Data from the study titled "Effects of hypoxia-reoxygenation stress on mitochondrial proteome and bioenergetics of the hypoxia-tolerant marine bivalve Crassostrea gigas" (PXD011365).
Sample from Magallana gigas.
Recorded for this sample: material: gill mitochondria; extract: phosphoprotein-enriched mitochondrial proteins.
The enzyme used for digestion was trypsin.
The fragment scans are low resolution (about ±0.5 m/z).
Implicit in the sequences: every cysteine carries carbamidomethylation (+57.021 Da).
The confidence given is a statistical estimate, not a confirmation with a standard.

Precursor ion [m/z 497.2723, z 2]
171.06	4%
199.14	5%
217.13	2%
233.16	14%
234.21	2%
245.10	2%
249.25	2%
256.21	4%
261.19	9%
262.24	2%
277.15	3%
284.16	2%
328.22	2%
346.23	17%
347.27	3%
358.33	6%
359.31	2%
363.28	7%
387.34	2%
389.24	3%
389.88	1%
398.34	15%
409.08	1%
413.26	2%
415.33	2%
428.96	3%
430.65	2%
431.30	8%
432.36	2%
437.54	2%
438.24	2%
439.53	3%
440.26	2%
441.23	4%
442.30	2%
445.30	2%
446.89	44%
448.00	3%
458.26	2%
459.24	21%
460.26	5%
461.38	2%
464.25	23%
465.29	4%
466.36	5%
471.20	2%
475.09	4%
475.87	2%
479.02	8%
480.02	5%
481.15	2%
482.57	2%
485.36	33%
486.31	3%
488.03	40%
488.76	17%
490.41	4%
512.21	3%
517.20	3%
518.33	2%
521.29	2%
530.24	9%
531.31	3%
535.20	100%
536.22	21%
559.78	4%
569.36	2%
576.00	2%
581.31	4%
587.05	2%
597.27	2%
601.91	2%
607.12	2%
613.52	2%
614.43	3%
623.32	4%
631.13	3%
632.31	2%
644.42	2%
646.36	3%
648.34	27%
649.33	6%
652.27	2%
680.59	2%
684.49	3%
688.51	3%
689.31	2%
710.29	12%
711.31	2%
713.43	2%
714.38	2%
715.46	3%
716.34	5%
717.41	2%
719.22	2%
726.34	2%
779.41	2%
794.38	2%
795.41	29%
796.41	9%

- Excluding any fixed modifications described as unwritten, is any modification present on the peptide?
  No, nothing to report.

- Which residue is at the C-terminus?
  Arginine, i.e. R.

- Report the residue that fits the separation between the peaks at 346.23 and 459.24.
  Spacing 113.01 -> leucine or isoleucine (L/I), residue mass 113.08.

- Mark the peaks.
  171.06	a2
199.14	b2
245.10	y2-NH3
328.22	b3-H2O
346.23	b3
363.28	y3
398.34	y7++
441.23	b4-H2O
446.89	y8++
459.24	b4
460.26	b4 13C
464.25	y4
465.29	y4 13C
488.03	prec-H2O++
512.21	b5-H2O
530.24	b5
531.31	b5 13C
535.20	y5
536.22	y5 13C
648.34	y6
649.33	y6 13C
795.41	y7
796.41	y7 13C

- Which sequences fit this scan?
  TPFIATTSR
P(correct): 99%
Also possible: none close

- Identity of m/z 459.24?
  The peak at m/z 459.24 is b4: the first 4 residues (TPFI), charge 1+.

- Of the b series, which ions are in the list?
  b2, b3, b4 and b5.

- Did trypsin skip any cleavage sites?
  Missed sites: 0.

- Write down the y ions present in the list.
  y3, y4, y5, y6, y7 and y8.